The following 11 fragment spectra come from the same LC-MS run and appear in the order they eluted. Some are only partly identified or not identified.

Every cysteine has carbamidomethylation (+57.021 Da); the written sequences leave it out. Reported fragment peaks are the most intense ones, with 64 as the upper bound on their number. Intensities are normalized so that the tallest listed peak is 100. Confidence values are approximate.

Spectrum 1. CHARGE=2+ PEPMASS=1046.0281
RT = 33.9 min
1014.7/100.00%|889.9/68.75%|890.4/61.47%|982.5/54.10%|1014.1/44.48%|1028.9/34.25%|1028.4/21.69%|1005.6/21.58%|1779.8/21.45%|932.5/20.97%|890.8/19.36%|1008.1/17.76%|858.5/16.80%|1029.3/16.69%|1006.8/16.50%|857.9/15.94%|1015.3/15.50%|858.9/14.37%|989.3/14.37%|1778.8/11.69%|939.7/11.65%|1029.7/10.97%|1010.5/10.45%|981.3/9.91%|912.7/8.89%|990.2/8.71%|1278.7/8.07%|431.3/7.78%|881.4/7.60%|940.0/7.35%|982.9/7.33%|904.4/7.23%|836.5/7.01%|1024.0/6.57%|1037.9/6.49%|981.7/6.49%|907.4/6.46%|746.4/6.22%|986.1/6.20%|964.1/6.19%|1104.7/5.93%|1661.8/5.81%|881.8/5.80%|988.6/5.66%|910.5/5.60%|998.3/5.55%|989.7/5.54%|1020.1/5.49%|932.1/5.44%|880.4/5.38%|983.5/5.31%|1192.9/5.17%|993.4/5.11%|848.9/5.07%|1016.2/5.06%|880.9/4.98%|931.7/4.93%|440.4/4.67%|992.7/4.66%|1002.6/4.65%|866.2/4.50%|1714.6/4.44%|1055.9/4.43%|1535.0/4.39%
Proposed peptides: {"NVVPM(ox)QQSSVTSASLDKQR": "almost certain"}
Identified fragments: 431.3 (y3); 746.4 (y6); 889.9 (y16^2+); 904.4 (y8); 939.7 (y17^2+); 988.6 (y9-NH3); 989.3 (y18^2+); 1005.6 (y9); 1006.8 (y9 isotope); 1104.7 (y10); 1278.7 (y12); 1778.8 (y16)

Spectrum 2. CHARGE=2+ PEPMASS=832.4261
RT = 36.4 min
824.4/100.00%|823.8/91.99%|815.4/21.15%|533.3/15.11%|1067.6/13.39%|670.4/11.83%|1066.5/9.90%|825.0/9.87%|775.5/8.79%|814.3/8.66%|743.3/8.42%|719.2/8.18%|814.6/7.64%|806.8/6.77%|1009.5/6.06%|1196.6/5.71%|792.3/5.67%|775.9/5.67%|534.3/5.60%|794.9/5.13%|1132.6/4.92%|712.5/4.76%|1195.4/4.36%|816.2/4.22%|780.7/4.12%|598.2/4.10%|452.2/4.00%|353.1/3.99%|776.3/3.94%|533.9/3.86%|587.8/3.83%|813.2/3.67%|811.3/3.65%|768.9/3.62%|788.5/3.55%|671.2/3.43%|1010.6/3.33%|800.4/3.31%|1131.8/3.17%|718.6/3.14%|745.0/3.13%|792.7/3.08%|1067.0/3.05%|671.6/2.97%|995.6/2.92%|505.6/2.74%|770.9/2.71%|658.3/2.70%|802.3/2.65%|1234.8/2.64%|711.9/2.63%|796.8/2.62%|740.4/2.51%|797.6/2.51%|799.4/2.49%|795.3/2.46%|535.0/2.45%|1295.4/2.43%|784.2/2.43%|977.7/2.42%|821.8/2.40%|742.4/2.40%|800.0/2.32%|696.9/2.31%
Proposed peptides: {"QLGAVEGPLEHPSSSR": "almost certain"}
Identified fragments: 452.2 (b5-NH3); 533.3 (y5); 670.4 (y6); 671.2 (y6 isotope); 711.9 (y14^2+); 799.4 (y7); 823.8 (prec-H2O^2+); 1009.5 (y9); 1010.6 (y9 isotope); 1066.5 (y10)

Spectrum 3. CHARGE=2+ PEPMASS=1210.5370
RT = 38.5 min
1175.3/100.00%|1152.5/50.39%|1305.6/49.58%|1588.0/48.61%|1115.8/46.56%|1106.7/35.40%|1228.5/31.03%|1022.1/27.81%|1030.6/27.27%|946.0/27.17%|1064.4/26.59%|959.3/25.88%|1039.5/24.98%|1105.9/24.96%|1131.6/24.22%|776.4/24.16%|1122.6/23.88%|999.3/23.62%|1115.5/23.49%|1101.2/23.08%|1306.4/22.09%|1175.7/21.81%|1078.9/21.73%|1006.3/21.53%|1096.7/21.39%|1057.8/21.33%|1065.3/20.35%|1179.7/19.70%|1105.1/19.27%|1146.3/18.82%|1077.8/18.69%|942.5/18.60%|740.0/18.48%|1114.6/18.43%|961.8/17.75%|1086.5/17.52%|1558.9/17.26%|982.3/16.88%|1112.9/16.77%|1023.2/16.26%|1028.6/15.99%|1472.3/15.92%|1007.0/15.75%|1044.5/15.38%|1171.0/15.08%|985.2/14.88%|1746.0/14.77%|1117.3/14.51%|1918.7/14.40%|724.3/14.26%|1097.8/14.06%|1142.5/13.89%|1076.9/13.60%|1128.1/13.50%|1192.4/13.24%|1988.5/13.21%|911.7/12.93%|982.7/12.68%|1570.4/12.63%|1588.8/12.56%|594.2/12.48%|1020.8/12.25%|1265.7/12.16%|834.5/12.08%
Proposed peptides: {"SASYEHTSHDLPFDSENAGVEK": "almost certain"}
Identified fragments: 776.4 (b7); 982.3 (b9-H2O); 1115.8 (b10); 1131.6 (y20^2+); 1192.4 (y11); 1228.5 (b11); 1305.6 (y12); 1306.4 (y12 isotope); 1588.0 (b14); 1746.0 (y16)

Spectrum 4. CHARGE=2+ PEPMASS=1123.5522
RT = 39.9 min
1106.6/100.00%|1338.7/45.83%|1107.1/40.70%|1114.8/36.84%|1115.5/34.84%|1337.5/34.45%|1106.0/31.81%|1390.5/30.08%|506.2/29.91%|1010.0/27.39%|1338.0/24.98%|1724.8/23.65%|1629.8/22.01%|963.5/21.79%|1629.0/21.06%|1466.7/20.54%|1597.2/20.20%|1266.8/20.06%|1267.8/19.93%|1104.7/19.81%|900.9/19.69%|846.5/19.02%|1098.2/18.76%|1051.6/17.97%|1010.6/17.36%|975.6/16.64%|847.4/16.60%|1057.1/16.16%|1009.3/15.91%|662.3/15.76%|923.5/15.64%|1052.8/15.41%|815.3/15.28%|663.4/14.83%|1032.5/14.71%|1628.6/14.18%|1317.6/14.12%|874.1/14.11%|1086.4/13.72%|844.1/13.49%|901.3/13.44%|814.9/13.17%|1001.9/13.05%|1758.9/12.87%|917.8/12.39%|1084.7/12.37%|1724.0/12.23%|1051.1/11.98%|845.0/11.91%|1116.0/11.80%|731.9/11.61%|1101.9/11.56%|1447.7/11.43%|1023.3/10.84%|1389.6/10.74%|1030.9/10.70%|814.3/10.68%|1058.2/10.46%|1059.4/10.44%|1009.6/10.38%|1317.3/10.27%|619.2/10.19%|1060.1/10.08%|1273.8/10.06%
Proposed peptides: {"QATTSEYKAYQEQVLSNSAK": "highly likely"}
Identified fragments: 506.2 (y5); 619.2 (y6); 846.5 (y8); 963.5 (b9-NH3); 975.6 (y9); 1114.8 (prec-H2O^2+); 1115.5 (prec-NH3^2+); 1266.8 (y11); 1267.8 (y11 isotope); 1337.5 (y12); 1629.0 (y14); 1629.8 (y14 isotope)

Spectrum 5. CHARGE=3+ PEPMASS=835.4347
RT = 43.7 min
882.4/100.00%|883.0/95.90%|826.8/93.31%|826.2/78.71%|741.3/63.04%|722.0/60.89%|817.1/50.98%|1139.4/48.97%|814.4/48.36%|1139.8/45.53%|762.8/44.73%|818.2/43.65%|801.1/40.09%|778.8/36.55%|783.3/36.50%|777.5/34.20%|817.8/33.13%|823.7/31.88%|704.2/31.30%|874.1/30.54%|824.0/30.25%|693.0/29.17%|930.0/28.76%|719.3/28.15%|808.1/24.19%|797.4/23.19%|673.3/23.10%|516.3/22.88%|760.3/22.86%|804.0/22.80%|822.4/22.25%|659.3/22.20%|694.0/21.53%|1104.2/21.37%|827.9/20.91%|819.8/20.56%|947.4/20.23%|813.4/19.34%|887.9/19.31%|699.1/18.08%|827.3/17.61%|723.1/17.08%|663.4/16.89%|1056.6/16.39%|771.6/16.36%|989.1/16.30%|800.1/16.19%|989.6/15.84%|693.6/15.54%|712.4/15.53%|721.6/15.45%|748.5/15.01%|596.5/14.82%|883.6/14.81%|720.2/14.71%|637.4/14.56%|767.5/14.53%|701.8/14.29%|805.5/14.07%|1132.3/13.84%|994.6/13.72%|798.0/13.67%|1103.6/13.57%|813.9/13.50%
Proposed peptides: {"QVEQQQPPGLNGQNQQTLLQQK": "about even"}
Identified fragments: 516.3 (y4); 741.3 (b6); 824.0 (b15^2+); 882.4 (y16^2+); 887.9 (b16^2+); 1139.4 (y20^2+)

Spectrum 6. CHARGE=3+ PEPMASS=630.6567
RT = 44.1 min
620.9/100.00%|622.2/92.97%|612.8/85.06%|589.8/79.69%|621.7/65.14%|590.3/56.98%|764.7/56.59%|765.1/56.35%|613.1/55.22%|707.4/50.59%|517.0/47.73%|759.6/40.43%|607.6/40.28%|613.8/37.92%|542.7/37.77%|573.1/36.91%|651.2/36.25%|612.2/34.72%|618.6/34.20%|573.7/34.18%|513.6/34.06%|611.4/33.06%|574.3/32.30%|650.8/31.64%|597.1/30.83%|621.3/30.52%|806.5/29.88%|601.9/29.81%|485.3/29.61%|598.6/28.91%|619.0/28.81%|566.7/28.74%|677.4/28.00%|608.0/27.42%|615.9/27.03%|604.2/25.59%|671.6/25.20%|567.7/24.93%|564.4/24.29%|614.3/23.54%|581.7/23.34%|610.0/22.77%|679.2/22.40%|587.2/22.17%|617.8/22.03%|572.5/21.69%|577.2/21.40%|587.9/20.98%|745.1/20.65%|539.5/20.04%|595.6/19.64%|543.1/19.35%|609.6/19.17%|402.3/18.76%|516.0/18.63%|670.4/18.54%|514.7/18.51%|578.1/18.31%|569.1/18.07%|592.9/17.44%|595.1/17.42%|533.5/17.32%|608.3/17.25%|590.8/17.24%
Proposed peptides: {"KHTISVFVGDESGMINR": "almost certain"}
Identified fragments: 402.3 (y3); 485.3 (b9^2+); 533.5 (y4); 539.5 (y10^2+); 542.7 (b10^2+); 590.3 (y5); 607.6 (b11^2+); 612.8 (y11^2+); 651.2 (b12^2+); 677.4 (y6); 679.2 (b13^2+); 745.1 (b14^2+); 806.5 (y7)

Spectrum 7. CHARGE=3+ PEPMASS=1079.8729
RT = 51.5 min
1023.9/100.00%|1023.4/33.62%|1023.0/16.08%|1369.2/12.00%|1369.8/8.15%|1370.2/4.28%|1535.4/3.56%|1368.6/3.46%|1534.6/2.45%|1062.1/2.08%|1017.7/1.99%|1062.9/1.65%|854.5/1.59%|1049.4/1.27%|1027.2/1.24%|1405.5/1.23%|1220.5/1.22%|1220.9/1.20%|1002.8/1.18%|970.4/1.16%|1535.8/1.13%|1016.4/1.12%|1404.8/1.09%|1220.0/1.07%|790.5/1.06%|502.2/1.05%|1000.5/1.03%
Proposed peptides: {"AVPYAPTVEADTGTGTQPAGKLESISAM(ox)PAYK": "about even"}
Identified fragments: 1023.4 (y30^3+); 1368.6 (y27^2+); 1534.6 (y30^2+)

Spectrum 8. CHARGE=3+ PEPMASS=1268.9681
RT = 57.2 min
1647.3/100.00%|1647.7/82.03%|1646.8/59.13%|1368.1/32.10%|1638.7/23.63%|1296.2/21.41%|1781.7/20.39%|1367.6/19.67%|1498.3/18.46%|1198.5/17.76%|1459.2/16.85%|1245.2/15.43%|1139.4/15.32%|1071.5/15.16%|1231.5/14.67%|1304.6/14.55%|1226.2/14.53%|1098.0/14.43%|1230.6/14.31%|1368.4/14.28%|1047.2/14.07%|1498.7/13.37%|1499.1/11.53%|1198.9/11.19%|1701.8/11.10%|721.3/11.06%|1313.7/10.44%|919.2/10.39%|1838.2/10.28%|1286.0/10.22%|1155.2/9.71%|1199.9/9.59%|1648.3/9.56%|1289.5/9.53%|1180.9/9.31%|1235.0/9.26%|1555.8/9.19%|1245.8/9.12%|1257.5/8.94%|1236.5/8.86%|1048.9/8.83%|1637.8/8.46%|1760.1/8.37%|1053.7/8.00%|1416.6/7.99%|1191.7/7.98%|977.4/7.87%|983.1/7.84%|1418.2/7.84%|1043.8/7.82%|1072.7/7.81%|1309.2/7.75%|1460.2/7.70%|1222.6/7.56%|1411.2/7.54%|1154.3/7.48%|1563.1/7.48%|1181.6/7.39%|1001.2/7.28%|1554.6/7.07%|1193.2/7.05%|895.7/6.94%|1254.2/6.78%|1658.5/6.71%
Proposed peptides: {"IVTAKPAESSSPPASSSDFEDLFKDTPNLTTQQAPK": "highly likely"}
Identified fragments: 721.3 (y13^2+); 1047.2 (y18^2+); 1071.5 (b11); 1072.7 (b11 isotope); 1181.6 (y11-NH3); 1191.7 (y21^2+); 1198.5 (y11); 1226.2 (y22-H2O^2+); 1231.5 (y35^3+); 1235.0 (y22^2+); 1304.6 (b25^2+); 1313.7 (y12); 1368.1 (y25^2+); 1411.2 (y26^2+); 1498.3 (y28^2+); 1563.1 (y29^2+); 1637.8 (y31-H2O^2+); 1646.8 (y31^2+); 1701.8 (y15); 1781.7 (b34^2+)

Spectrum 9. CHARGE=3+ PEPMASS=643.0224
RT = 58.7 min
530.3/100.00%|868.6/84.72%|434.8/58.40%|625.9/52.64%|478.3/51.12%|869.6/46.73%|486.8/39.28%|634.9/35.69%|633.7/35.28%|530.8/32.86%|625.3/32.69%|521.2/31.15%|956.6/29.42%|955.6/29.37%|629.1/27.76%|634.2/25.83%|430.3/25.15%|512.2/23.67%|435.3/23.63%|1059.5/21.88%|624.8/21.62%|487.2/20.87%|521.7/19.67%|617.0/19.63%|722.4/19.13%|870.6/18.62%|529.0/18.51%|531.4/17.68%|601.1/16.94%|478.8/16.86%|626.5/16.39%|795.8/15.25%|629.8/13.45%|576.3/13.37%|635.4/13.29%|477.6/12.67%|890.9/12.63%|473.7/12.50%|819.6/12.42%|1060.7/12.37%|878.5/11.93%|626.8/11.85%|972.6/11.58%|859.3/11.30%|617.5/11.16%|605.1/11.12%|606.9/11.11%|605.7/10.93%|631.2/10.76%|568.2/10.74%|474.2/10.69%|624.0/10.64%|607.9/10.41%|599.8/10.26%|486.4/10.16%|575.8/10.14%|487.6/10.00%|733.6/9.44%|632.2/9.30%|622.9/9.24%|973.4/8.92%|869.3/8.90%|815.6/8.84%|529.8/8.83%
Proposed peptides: {"TGRESQEALSPLVDLALK": "highly likely"}
Identified fragments: 430.3 (b8^2+); 434.8 (y8^2+); 478.3 (y9^2+); 486.8 (b9^2+); 530.3 (b10^2+); 634.9 (y12^2+); 859.3 (b8); 868.6 (y8); 890.9 (b17^2+); 955.6 (y9); 1059.5 (b10); 1060.7 (b10 isotope)

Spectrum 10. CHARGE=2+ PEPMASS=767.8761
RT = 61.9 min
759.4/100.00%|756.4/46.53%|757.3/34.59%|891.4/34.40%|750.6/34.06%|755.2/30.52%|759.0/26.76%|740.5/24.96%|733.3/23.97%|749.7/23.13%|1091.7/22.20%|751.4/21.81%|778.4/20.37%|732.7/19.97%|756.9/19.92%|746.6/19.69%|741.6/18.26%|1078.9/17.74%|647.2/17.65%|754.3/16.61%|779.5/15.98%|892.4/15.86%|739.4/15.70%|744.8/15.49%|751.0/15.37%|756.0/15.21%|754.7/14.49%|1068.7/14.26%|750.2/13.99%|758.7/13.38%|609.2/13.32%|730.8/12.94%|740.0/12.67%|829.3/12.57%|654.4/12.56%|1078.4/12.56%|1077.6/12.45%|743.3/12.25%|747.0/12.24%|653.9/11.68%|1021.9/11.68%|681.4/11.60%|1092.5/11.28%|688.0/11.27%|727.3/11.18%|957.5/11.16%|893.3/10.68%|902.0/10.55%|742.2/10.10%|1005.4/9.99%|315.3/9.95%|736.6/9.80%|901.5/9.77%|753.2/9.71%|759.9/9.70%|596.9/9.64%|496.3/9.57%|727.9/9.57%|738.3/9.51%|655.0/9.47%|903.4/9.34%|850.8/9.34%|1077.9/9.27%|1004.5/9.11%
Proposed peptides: {"QSEVSLLMDEVER": "highly likely"}
Identified fragments: 647.2 (y5); 739.4 (b7-H2O); 759.0 (prec-H2O^2+); 778.4 (y6); 891.4 (y7); 892.4 (y7 isotope); 1004.5 (y8)

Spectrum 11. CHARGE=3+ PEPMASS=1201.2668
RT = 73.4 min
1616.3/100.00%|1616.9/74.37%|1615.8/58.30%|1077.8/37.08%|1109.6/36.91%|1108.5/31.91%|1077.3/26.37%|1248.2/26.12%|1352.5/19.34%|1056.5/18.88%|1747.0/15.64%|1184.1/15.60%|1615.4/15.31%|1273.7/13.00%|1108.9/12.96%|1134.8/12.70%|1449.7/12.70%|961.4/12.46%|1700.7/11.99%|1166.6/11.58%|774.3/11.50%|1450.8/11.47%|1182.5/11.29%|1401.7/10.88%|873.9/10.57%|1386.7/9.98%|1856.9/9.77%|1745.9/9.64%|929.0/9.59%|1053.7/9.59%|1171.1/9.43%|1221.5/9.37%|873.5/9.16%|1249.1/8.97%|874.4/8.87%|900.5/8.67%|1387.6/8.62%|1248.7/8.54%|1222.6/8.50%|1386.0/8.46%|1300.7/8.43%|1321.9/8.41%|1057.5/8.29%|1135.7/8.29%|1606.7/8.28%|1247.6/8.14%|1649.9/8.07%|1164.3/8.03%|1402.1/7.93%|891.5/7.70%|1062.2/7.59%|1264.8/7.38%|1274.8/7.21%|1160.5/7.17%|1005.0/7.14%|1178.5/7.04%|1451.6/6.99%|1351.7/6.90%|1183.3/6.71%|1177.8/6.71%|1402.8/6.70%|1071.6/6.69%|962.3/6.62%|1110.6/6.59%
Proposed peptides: {"DSGIPFAIVRPCALTEEPAGADLIFEQGDNITGK": "highly likely"}
Identified fragments: 873.9 (y17^2+); 900.5 (b9); 929.0 (b17^2+ or y18-H2O^2+); 961.4 (y9); 962.3 (y9 isotope); 1056.5 (b10); 1057.5 (b10 isotope); 1077.3 (b21^2+ or y30^3+); 1108.5 (y10); 1109.6 (y21^2+); 1134.8 (b22^2+); 1221.5 (y11); 1222.6 (y11 isotope); 1247.6 (b24^2+); 1264.8 (y24-H2O^2+); 1273.7 (y24^2+); 1351.7 (y25^2+); 1386.0 (b26^2+); 1449.7 (y13); 1450.8 (y13 isotope); 1615.8 (y30^2+); 1700.7 (y32^2+); 1745.9 (y17); 1856.9 (b17)

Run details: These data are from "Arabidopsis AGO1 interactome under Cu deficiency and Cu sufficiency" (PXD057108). The sample analysed here came from Arabidopsis thaliana. The study searches for proteins interacting with ARGONAUTE 1 (AGO1) in Arabidopsis seedlings grown under copper deficiency or copper sufficiency. Twin-Strep-tagged AGO1 complexes from independent transgenic lines were affinity purified and identified by tandem MS, with a TST-GFP line as a control for nonspecific binding. Sample details: strain: Col-0; material: seedlings; time: 12 days growth; extract: Strep-Tactin affinity purification of TST-AGO1 complexes. Proteolysis was carried out with trypsin. MS2 spectra: CID, acquired on Orbitrap Fusion. The fragment scans are low resolution (about ±0.5 m/z).